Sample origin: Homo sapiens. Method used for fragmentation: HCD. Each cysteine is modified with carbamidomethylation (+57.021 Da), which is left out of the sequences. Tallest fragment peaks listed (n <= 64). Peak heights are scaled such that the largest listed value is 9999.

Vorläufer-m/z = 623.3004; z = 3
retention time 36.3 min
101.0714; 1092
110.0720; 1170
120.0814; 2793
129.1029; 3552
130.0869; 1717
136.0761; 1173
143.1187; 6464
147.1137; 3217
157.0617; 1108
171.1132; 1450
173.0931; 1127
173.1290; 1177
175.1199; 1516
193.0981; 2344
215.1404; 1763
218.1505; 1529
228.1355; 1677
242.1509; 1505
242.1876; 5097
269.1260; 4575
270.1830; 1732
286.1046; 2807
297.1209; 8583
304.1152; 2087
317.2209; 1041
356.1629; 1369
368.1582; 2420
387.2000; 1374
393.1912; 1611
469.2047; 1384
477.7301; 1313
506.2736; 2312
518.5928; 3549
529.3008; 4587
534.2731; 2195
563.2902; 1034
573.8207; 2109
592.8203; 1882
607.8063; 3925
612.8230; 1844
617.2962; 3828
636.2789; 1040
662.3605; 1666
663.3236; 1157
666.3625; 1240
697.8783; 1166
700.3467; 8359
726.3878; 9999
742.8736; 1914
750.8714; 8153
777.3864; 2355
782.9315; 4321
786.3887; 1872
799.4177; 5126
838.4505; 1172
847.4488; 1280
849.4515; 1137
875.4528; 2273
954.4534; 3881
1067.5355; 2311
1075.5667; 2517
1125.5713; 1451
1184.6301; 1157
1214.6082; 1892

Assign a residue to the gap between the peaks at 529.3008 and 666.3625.
Difference 137.0617, in line with histidine (H) (residue mass 137.0589).

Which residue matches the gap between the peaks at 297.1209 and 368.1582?
The gap equals 71.0373 and corresponds to alanine (A), which has a residue mass of 71.0371.

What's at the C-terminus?
Residue: lysine (K).

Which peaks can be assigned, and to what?
147.1137: y1 +K
218.1505: y2 +A
317.2209: y3 +V
529.3008: y5 +PD
666.3625: y6 +H
954.4534: y8 +CQ
477.7301: y8++
1067.5355: y9 +L
534.2731: y9++
1214.6082: y10 +F
607.8063: y10++
700.3467: y12++ +GQ
750.8714: y13++ +T
786.3887: y14++ +A
297.1209: b4
368.1582: b5 +A
469.2047: b6 +T
129.1029: y1-H2O
130.0869: y1-NH3
777.3864: y7-NH3
663.3236: y11-NH3++
636.2789: b8-H2O
269.1260: a4
617.2962: precursor-H2O+++
143.1187: int. VA-CO
171.1132: int. VA
173.0931: int. AT
101.0714: Q immonium
110.0720: H immonium
120.0814: F immonium

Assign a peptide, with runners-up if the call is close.
[-17.0265]-QGGAATGQFLCQHPDVAK (prob. 0.99)

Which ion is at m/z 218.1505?
The ion y2 accounts for m/z 218.1505: the last 2 residues (AK), charge 1+.

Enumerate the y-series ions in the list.
y1, y2, y3, y5, y6, y8, y9, y10, y12, y13 and y14.